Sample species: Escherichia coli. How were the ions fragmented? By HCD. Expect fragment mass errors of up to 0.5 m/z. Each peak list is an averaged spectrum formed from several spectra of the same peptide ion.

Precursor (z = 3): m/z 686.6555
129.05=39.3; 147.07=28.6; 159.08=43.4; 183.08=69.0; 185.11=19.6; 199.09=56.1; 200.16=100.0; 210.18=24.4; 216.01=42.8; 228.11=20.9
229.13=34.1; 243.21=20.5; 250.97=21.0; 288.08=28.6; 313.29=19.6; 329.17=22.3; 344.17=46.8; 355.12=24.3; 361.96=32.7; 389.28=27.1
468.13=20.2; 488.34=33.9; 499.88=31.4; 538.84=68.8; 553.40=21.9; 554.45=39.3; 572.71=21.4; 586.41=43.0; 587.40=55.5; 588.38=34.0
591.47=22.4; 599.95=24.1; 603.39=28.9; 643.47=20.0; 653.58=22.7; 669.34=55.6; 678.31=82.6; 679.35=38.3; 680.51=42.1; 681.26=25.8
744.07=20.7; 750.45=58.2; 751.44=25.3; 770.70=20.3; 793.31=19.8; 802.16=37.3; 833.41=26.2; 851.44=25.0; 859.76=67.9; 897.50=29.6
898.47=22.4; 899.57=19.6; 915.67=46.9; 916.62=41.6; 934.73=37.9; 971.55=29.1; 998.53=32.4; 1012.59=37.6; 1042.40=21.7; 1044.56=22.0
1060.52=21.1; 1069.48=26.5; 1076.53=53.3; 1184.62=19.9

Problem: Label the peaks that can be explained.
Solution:
| m/z | ion |
|---|---|
| 147.07 | y(1)+ |
| 389.28 | y(3)+ |
| 488.34 | y(4)+ |
| 603.39 | y(5)+ |
| 750.45 | y(6)+ |
| 897.50 | y(7)+ |
| 998.53 | y(8)+ |
| 499.88 | y(8)++ |
| 1069.48 | y(9)+ |
| 1184.62 | y(10)+ |
| 643.47 | y(11)++ |
| 802.16 | y(14)++ |
| 859.76 | y(15)++ |
| 915.67 | y(16)++ |
| 228.11 | b(2)+ |
| 1060.52 | b(10)+ |
| 129.05 | y(1)-H2O+ |
| 210.18 | b(2)-H2O+ |
| 553.40 | b(5)-H2O+ |
| 1042.40 | b(10)-H2O+ |
| 200.16 | a(2)+ |
| 313.29 | a(3)+ |
| 751.44 | y(6)+ M+1 |

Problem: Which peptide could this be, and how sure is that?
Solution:
#1 QVIDDMATDATM(ox)FDVNKK, almost certain, 99%

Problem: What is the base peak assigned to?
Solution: Peak m/z 200.16 -> a(2)+: the first 2 residues (QV), charge 1+, minus CO.

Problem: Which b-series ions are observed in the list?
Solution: b2 and b10.

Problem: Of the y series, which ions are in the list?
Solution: y1, y3, y4, y5, y6, y7, y8, y9, y10, y11, y14, y15 and y16.

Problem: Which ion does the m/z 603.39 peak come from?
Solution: The m/z 603.39 peak is y(5)+, meaning the last 5 residues (DVNKK), charge 1+.